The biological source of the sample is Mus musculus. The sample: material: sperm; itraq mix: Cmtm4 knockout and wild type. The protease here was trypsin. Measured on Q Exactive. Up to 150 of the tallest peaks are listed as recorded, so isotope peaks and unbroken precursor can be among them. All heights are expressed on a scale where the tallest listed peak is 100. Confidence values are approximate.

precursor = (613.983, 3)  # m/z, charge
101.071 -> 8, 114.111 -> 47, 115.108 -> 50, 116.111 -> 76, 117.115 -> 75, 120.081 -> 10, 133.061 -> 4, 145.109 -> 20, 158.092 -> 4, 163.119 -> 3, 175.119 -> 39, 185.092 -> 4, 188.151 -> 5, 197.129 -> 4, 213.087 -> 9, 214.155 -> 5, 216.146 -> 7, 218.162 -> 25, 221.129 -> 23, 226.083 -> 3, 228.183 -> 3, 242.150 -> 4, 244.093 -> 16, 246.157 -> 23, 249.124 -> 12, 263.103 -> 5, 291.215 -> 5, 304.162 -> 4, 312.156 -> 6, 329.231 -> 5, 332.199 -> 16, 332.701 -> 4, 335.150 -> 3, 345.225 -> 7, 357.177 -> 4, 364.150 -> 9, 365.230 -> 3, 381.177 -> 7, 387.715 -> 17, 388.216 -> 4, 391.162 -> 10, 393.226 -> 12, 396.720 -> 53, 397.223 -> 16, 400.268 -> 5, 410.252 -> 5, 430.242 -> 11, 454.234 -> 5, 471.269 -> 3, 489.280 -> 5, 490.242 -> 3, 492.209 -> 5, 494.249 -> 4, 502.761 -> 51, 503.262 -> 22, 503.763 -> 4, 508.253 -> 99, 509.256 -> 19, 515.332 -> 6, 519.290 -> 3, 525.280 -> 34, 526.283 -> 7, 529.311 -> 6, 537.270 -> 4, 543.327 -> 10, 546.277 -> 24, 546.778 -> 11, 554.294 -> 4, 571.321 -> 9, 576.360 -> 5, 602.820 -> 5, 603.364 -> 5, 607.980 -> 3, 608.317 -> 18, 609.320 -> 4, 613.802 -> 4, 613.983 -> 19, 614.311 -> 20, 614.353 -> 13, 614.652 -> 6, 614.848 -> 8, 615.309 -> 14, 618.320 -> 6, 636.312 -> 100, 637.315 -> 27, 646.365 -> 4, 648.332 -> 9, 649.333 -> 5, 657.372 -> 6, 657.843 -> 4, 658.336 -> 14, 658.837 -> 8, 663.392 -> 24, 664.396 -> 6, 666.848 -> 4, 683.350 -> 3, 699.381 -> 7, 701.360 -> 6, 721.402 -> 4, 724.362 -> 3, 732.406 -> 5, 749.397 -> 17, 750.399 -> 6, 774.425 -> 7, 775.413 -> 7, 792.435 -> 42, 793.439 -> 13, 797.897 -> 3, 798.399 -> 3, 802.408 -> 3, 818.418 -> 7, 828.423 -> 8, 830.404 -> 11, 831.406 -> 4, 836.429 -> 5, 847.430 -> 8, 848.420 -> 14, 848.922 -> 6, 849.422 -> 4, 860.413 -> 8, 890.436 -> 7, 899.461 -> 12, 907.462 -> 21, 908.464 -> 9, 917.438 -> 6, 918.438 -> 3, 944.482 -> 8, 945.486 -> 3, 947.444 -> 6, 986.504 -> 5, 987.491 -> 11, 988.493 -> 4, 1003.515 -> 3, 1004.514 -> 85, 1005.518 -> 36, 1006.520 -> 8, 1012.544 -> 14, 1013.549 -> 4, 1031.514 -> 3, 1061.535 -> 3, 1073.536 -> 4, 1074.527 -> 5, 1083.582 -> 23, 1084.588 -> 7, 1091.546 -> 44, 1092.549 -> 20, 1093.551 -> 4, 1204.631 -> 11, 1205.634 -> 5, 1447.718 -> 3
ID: (+144.10)-TFDQLSPDESK(+144.10)ER
Match confidence: high
Modified residues: an iTRAQ 4-plex tag on the N-terminus and an iTRAQ 4-plex tag on K11 | Elemental formula: C73[13C]6H126N20[15N]2O28 | Calculated monoisotopic mass: 1838.9254 Da | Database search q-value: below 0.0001 | Observed mass: 1838.927 Da
Ion assignments: Q immonium 101.071, reporter 114.111, reporter 115.108, reporter 116.111, reporter 117.115, F immonium 120.081, tag ion 145.109, y(1)-NH3 158.092, y(1) 175.119, internal SP 185.092, internal PD 213.087, internal QL-CO 214.155, a(1) 218.162, internal QL 242.150, internal DQ 244.093, b(1) 246.157, internal FD 263.103, y(2) 304.162, y(4) 2+ 332.199, y(4) 2+ isotope 332.701, internal DQL 357.177, a(2) 365.230, y(5)-H2O 2+ 387.715, y(5)-H2O 2+ isotope 388.216, internal FDQ 391.162, b(2) 393.226, y(5) 2+ 396.720, y(5) 2+ isotope 397.223, y(6) 2+ 454.234, internal ESK(+144.10)-H2O 471.269, internal ESK(+144.10) 489.280, b(3)-H2O 490.242, y(7)-NH3 2+ 494.249, y(7) 2+ 502.761, y(7) 2+ isotope 503.262, y(7) 2+ 2nd isotope 503.763, b(3) 508.253, b(3) isotope 509.256, y(8)-H2O 2+ 537.270, y(8) 2+ 546.277, y(8) 2+ isotope 546.778, y(3) 576.360, y(9) 2+ 602.820, precursor-H2O 3+ 607.980, a(4) 608.317, a(4) isotope 609.320, precursor 3+ 613.983, internal ESK(+144.10)E 618.320, b(4) 636.312, b(4) isotope 637.315, y(4)-NH3 646.365, y(10)-H2O 2+ 657.843, y(10)-NH3 2+ 658.336, y(10)-NH3 2+ isotope 658.837, y(4) 663.392, y(4) isotope 664.396, y(10) 2+ 666.848, internal PDESK(+144.10) 701.360, a(5) 721.402, y(11) 2+ 724.362, b(5) 749.397, b(5) isotope 750.399, y(5)-H2O 774.425, y(5)-NH3 775.413, y(5) 792.435, y(5) isotope 793.439, y(12) 2+ 797.897, y(12) 2+ isotope 798.399, b(6)-H2O 818.418, internal PDESK(+144.10)E 830.404, internal PDESK(+144.10)E isotope 831.406, b(6) 836.429, y(6)-NH3 890.436, y(6) 907.462, y(6) isotope 908.464, y(7)-H2O 986.504, y(7)-NH3 987.491, y(7)-NH3 isotope 988.493, y(7) 1004.514, y(7) isotope 1005.518, y(7) 2nd isotope 1006.520, y(8)-H2O 1073.536, y(8)-NH3 1074.527, y(8) 1091.546, y(8) isotope 1092.549, y(8) 2nd isotope 1093.551, y(9) 1204.631, y(9) isotope 1205.634, y(11) 1447.718